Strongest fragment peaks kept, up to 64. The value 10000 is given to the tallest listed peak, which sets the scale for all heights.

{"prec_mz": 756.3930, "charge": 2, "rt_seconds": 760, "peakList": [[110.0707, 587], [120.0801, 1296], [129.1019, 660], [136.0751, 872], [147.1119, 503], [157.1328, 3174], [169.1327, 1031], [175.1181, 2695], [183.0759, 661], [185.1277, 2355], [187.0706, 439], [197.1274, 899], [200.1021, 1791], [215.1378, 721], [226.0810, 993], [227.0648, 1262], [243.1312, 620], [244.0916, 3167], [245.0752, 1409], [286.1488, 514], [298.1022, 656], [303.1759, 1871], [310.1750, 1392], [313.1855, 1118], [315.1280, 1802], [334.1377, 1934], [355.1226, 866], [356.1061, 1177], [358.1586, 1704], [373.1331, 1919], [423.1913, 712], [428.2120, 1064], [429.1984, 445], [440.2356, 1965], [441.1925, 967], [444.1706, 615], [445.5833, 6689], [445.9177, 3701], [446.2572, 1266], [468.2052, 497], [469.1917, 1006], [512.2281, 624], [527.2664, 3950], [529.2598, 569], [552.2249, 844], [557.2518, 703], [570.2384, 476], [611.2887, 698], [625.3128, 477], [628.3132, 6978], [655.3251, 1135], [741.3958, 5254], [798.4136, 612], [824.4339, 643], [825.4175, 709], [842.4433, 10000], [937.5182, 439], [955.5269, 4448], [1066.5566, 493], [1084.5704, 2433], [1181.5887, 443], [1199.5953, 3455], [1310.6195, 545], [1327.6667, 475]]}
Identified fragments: y1 +R at 175.1181; y2 +Q at 303.1759; y3 +H at 440.2356; y4 +S at 527.2664; y5 +T at 628.3132; y6 +L at 741.3958; y7 +T at 842.4433; y8 +L at 955.5269; y9 +E at 1084.5704; y10 +D at 1199.5953; b2 +LA at 185.1277; b3 +Q at 313.1855; b4 +D at 428.2120; b5 +E at 557.2518; y2-NH3 at 286.1488; y5-NH3 at 611.2887; y7-H2O at 824.4339; y7-NH3 at 825.4175; y8-H2O at 937.5182; y9-H2O at 1066.5566; y10-H2O at 1181.5887; y11-NH3 at 1310.6195; y11-H2O²⁺ at 655.3251; a2 at 157.1328; a5 at 529.2598; internal LT-H2O at 197.1274; internal AQ at 200.1021; internal LT at 215.1378; internal DE-H2O at 227.0648; internal EL at 243.1312; internal QD at 244.0916; internal DE at 245.0752; internal AQD at 315.1280; internal QDE-H2O at 355.1226; internal DEL at 358.1586; internal QDE at 373.1331; internal AQDE at 444.1706; Imm-H at 110.0707
Best candidate: LAQDELTLTSHQR, 99%
Modifications: none | Elemental formula: C63H106N20O23 | Theoretical neutral mass: 1510.7740 Da | Precursor mass error: -1.7 ppm | Share of listed intensity explained: 71% | Bond coverage: 11 of 12 | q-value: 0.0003 | Measured neutral mass: 1510.771 Da

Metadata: Digested with trypsin. Note that the data were acquired on Q Exactive with HCD fragmentation.